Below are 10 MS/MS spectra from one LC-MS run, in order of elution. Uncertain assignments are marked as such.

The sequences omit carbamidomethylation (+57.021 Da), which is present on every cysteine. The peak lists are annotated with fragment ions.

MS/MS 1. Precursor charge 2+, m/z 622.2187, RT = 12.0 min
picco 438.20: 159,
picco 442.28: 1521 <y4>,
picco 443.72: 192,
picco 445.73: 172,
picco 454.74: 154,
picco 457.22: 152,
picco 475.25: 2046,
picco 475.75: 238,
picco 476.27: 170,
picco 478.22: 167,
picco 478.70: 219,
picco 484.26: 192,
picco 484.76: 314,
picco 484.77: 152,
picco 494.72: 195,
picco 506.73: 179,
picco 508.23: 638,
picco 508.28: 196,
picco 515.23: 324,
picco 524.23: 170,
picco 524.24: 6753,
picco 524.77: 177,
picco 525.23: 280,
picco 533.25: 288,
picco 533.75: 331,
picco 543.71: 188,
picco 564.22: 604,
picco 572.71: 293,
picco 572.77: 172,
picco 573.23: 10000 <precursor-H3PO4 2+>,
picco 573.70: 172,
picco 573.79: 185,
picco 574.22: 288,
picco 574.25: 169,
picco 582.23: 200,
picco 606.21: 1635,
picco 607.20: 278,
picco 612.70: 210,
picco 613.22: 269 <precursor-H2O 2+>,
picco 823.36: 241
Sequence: S[+79.9663]RSGS[+79.9663]S[+79.9663]PGLR - outside chance; else S[+79.9663]RS[+79.9663]GSS[+79.9663]PGLR - outside chance

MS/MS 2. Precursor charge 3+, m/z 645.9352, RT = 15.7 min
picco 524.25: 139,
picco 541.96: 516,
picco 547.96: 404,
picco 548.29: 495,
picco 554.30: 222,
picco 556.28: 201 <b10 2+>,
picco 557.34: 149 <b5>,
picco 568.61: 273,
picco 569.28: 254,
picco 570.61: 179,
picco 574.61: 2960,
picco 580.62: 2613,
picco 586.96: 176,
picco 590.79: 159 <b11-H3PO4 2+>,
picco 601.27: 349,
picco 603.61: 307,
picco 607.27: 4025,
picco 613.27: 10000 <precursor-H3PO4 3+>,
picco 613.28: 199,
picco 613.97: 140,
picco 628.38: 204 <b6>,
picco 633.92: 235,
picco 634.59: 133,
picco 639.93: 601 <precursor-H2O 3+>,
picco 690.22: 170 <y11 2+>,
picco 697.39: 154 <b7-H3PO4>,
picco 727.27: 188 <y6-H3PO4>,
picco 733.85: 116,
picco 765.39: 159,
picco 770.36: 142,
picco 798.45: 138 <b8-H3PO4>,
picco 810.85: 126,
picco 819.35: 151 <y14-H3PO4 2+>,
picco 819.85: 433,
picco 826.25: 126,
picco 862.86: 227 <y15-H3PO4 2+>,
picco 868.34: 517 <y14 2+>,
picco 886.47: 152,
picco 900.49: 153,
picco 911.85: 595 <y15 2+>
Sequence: LSSLRAS[+79.9663]TSKS[+79.9663]ESS[+79.9663]QK - outside chance; else LSSLRAS[+79.9663]TSKS[+79.9663]ES[+79.9663]SQK - outside chance; else LSSLRASTS[+79.9663]KS[+79.9663]ESS[+79.9663]QK - outside chance; else LSSLRAS[+79.9663]TSKSES[+79.9663]S[+79.9663]QK - outside chance

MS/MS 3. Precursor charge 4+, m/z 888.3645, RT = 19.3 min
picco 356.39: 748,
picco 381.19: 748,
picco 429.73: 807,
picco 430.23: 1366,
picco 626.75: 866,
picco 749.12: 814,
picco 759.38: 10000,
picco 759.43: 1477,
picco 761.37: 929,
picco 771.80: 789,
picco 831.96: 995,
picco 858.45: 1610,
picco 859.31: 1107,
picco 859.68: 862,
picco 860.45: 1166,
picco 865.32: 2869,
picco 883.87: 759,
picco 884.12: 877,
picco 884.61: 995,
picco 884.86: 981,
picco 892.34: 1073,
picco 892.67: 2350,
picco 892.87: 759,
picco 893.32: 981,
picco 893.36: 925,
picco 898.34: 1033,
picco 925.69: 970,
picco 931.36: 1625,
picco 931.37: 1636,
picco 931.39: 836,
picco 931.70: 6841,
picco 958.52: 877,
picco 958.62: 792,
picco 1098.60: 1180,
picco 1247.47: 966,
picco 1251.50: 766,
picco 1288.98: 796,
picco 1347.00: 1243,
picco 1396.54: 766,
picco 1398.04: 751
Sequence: no reliable match

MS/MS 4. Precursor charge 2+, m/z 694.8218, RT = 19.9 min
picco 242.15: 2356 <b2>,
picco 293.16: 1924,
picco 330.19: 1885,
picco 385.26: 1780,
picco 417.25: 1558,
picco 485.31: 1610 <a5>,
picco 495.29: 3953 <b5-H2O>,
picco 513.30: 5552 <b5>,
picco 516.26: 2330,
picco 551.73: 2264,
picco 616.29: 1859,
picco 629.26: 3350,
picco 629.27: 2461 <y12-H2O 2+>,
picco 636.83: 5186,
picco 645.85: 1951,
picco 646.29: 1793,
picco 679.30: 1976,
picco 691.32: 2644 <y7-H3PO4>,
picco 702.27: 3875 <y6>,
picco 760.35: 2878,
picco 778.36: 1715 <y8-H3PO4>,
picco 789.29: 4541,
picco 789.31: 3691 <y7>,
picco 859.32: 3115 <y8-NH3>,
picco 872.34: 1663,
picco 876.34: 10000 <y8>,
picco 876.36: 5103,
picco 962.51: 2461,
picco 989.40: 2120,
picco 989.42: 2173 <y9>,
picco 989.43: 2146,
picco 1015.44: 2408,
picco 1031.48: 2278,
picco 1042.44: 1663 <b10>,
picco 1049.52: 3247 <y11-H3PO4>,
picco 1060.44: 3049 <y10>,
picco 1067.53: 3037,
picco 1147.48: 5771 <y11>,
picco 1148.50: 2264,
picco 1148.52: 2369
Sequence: LQSALSSSTS[+79.9663]AEK - favoured; else LQSALSSS[+79.9663]TSAEK - outside chance; else LQSALSSST[+79.9663]SAEK - outside chance
Organism: Homo sapiens

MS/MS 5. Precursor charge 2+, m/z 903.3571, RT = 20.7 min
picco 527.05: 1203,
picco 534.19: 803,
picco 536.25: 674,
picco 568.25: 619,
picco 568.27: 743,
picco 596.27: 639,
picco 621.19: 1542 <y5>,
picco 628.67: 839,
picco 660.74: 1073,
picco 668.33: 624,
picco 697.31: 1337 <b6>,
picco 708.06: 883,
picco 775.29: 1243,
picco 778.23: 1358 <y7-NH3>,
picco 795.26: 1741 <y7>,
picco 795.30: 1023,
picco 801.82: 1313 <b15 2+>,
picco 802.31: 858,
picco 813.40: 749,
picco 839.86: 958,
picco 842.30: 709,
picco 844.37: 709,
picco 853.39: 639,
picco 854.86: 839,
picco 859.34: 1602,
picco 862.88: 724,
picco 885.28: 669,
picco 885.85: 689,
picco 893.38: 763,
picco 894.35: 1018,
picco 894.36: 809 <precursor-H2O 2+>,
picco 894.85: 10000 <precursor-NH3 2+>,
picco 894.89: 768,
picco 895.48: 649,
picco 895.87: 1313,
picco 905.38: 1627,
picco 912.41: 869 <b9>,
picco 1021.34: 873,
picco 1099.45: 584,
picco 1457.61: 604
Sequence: TNWTGHGGTVSSSSY[+79.9663]NA - uncertain

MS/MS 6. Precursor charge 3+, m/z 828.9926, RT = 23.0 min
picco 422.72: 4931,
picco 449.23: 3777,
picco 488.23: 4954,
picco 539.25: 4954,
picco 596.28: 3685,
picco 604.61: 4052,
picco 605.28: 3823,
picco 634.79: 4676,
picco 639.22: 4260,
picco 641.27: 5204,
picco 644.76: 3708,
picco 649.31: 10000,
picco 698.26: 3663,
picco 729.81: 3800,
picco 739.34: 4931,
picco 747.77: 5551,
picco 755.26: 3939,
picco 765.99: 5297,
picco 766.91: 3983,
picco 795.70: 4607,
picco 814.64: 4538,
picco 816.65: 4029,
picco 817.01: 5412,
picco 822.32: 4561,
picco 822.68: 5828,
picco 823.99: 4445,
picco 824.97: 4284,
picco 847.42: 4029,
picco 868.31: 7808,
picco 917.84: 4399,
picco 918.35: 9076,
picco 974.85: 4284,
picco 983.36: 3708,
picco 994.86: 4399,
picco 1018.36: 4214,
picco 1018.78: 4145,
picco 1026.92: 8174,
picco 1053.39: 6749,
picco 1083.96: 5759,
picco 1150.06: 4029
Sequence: no reliable match

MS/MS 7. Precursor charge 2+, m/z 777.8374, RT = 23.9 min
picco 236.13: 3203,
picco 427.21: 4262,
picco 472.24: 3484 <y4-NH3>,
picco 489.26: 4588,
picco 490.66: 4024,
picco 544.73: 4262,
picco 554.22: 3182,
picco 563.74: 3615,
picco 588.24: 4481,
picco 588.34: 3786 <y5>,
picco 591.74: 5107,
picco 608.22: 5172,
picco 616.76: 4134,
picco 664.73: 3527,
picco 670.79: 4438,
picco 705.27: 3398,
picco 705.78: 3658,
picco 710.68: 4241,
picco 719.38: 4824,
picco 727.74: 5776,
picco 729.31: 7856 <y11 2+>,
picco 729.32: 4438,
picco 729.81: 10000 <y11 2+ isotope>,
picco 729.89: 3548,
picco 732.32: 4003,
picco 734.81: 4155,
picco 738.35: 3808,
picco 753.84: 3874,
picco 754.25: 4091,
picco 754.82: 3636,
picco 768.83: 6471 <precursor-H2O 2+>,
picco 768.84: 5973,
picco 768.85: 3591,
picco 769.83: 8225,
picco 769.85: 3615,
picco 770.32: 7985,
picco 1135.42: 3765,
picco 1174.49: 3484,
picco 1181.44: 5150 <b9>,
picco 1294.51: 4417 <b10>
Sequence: PHMQTY[+79.9663]EVDLNK - outside chance

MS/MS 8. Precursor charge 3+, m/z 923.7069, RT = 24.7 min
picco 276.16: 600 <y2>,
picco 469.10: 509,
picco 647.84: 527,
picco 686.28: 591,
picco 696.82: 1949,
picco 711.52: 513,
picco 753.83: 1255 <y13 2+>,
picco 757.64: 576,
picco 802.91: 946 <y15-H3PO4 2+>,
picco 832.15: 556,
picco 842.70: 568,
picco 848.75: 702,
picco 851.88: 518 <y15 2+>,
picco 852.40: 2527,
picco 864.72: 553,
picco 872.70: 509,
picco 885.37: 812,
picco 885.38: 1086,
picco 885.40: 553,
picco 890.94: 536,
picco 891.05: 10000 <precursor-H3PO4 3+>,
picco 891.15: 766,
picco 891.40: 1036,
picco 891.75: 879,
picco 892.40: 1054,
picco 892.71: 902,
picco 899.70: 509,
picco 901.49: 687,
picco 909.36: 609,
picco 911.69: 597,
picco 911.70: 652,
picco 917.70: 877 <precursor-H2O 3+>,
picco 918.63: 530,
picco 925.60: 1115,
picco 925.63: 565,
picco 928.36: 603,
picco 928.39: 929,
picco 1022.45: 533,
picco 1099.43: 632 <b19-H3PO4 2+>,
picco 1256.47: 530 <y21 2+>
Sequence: TRS[+79.9663]WDSSS[+79.9663]PVDRPEPEAAS[+79.9663]PTTR - outside chance; else TRSWDS[+79.9663]SS[+79.9663]PVDRPEPEAAS[+79.9663]PTTR - outside chance; else TRSWDSS[+79.9663]S[+79.9663]PVDRPEPEAAS[+79.9663]PTTR - outside chance

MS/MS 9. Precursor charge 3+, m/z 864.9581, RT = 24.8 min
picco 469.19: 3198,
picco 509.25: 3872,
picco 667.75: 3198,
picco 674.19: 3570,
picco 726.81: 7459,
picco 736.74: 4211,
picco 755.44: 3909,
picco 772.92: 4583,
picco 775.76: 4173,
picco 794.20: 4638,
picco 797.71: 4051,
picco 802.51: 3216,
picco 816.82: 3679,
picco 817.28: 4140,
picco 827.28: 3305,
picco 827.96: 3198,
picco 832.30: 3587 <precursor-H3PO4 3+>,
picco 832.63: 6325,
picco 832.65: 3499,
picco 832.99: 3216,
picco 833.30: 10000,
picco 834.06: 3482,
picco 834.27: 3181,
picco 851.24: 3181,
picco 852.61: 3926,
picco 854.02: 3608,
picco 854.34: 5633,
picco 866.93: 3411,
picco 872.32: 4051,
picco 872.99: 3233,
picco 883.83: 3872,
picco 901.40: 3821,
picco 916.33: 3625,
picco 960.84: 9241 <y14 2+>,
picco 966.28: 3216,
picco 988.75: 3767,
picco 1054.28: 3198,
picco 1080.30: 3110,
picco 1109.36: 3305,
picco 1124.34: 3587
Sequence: FNDS[+79.9663]EGDDT[+79.9663]EETEDY[+79.9663]RQFR - outside chance; else FNDS[+79.9663]EGDDTEET[+79.9663]EDY[+79.9663]RQFR - outside chance; else FNDS[+79.9663]EGDDT[+79.9663]EET[+79.9663]EDYRQFR - outside chance

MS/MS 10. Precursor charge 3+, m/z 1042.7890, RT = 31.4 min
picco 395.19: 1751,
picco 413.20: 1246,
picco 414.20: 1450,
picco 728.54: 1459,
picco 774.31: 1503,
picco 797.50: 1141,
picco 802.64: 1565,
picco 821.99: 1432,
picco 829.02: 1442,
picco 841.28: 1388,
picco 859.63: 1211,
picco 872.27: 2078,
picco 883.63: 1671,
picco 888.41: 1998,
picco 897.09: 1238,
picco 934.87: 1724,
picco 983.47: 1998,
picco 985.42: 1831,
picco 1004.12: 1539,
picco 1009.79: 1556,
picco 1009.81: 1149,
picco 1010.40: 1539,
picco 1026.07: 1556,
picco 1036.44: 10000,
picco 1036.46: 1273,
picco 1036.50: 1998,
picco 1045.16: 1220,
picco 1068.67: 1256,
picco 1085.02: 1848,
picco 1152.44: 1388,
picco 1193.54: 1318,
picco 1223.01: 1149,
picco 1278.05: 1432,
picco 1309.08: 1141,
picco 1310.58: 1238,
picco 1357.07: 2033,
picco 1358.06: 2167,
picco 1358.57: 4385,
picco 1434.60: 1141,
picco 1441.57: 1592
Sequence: unassigned

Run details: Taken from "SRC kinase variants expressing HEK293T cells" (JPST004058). The sample is from Homo sapiens. Experimental condition: strain: HEK293T; material: cell lysate; extract: TiO2 phosphopeptide enrichment. The protease used was trypsin.